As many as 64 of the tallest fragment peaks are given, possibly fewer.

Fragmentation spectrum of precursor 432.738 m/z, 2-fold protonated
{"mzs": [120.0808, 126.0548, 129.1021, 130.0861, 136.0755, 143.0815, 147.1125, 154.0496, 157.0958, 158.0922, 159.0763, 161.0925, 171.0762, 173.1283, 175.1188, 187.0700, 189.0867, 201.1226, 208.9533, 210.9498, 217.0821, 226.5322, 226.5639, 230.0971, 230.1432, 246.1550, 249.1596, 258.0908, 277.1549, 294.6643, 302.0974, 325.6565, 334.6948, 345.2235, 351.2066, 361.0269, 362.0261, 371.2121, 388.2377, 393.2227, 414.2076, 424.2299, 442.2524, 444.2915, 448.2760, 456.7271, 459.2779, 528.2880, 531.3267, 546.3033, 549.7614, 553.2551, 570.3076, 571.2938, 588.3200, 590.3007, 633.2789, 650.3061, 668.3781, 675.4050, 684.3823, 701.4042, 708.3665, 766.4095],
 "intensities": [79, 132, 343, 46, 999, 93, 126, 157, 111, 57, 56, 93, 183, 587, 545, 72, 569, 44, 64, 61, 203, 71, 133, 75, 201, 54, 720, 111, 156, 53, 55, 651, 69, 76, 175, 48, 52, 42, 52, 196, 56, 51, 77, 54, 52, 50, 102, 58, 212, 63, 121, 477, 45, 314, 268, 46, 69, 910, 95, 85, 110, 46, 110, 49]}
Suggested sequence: YIEAGRR
Probability correct: 98%
Other possibilities: none close
Modified residues: none; Backbone bonds with an ion: 5 of 6; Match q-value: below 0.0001; Peptide ends: one end was not made by the enzyme; Stretches of unproven order: G5-R6
Matched peaks: 136.0755 (Y immonium); 158.0922 (y1-NH3); 175.1188 (y1); 230.1432 (y4++); 249.1596 (a2); 277.1549 (b2); 294.6643 (y5++); 351.2066 (y6++); 371.2121 (y3-NH3); 388.2377 (y3); 414.2076 (int EAGR); 442.2524 (y4-NH3); 459.2779 (y4); 570.3076 (y5-H2O); 571.2938 (y5-NH3); 588.3200 (y5); 684.3823 (y6-NH3); 701.4042 (y6)

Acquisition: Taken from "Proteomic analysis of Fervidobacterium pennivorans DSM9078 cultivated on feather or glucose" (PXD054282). The biological source of the sample is Fervidobacterium pennivorans DSM 9078. Proteolysis: trypsin. What were the spectra measured on? Orbitrap Exploris 480.